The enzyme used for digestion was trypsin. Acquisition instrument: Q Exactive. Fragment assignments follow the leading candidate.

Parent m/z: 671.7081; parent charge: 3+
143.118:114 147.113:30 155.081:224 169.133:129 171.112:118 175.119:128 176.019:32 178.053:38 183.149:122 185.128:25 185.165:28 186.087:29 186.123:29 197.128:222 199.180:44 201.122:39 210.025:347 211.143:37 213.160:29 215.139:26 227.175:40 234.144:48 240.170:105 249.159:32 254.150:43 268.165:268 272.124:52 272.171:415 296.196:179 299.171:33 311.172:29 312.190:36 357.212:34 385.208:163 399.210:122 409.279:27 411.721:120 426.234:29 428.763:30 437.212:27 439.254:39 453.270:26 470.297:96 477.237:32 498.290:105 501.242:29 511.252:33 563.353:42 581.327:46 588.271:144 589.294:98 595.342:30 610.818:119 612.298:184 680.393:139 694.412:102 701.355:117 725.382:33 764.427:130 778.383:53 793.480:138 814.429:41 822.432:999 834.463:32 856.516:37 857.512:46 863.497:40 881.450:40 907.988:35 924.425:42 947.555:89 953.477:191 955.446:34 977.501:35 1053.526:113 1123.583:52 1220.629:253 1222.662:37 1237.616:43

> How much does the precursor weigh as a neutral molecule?
The value is 2012.102 Da, the product of (m/z − 1.00728) and 3.

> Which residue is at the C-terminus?
Lysine (K)

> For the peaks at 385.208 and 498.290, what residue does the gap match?
Here the gap is 113.082, a match for leucine or isoleucine (L/I) with its residue mass of 113.084.

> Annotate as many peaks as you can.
{"147.11": "y1", "234.14": "y2", "511.25": "y4", "612.30": "y5", "725.38": "y6", "822.43": "y7", "411.72": "y7²⁺", "953.48": "y8", "477.24": "y8²⁺", "1123.58": "y10", "1220.63": "y11", "610.82": "y11²⁺", "171.11": "b2", "385.21": "b4", "498.29": "b5", "595.34": "b6", "694.41": "b7", "793.48": "b8", "947.56": "b10", "143.12": "a2", "357.21": "a4", "470.30": "a5", "254.15": "int VPG", "268.17": "int PGI", "272.12": "int GVD", "296.20": "int PVV", "312.19": "int PIT", "409.28": "int IPVV", "426.23": "int PITN", "563.35": "int PVVPGI", "589.29": "int PITNY"}

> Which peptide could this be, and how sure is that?
LGVDIPVVPGIMPITNYSK 0.99

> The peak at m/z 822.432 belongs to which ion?
m/z 822.432 is y7: the last 7 residues (PITNYSK), charge 1+.

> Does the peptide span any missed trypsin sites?
No site was missed.

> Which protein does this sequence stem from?
Methylenetetrahydrofolate reductase (metF, Q9I687), residues 197 to 215.